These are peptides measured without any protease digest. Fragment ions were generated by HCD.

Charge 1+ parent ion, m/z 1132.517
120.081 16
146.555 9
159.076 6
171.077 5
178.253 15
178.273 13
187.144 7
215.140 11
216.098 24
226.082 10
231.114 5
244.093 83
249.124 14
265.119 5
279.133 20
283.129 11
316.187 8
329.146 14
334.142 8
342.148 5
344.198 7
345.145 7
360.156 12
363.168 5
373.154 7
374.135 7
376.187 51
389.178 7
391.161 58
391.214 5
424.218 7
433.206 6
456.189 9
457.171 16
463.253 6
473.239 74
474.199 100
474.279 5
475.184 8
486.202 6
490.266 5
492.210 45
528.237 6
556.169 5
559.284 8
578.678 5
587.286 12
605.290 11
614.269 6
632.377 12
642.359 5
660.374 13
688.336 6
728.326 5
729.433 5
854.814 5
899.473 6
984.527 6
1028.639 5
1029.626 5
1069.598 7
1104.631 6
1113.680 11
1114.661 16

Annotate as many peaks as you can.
{"120.081": "imm. F", "216.098": "a2", "244.093": "b2", "265.119": "y2-H2O", "283.129": "y2", "316.187": "int TIT", "363.168": "a3", "391.161": "b3", "463.253": "int FTIT", "492.210": "b4", "587.286": "b5-H2O", "605.290": "b5", "688.336": "b6-H2O"}

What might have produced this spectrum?
NEFTITGSTY
Certainty: 99%
Lower-ranked matches: none found

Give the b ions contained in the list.
b2, b3, b4 and b5.